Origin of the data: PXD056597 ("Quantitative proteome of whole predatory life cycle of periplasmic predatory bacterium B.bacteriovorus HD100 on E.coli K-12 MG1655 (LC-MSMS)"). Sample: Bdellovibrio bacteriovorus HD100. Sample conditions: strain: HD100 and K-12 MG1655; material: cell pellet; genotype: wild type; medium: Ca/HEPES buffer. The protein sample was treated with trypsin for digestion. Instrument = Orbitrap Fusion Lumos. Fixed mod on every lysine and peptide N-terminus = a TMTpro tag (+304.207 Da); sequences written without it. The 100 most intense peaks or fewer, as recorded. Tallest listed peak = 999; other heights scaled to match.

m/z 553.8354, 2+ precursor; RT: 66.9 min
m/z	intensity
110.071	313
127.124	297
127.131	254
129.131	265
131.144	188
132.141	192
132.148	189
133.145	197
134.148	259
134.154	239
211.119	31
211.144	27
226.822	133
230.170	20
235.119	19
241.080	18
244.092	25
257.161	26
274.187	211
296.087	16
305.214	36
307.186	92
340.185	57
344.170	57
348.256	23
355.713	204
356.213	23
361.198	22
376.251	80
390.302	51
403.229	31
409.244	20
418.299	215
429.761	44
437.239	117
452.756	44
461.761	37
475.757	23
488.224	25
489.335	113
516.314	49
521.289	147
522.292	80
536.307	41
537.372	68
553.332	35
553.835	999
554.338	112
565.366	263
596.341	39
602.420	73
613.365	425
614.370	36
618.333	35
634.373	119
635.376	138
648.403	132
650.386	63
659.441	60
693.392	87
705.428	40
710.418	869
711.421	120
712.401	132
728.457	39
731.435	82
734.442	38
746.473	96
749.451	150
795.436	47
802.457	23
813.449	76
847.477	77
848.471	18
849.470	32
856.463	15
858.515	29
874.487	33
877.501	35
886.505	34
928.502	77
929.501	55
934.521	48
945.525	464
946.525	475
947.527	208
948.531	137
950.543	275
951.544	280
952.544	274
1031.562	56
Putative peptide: ALIGSWR (prob. 90%)
Calculated monoisotopic mass: 1105.6569 Da
Intensity explained: 33%
Bond coverage: 5 of 6
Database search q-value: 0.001
Source protein: Uncharacterized protein (Bd2680, Q6MJT8)
Neutral mass: 1105.656 Da
Residues the ladder does not order: W6-R7
Ion assignments: 127.124 (reporter); 127.131 (reporter); 129.131 (reporter); 131.144 (reporter); 132.141 (reporter); 132.148 (reporter); 133.145 (reporter); 134.148 (reporter); 134.154 (reporter); 305.214 (cleaved tag); 344.170 (y2-NH3); 348.256 (a1); 361.198 (y2); 376.251 (b1); 488.224 (y4-NH3); 489.335 (b2); 553.835 (prec²⁺); 554.338 (prec²⁺ M+1); 602.420 (b3); 618.333 (y5); 659.441 (b4); 728.457 (b5-H2O); 746.473 (b5)
Apparently also in the isolation window: LFM[Oxidation]THPPLEVR (3+), giving 274.187 (y2); 403.229 (y3); 516.314 (y4); 565.366 (b2); 613.365 (y5); 710.418 (y6); 712.401 (b3); 813.449 (b4); 847.477 (y7); 948.531 (y8)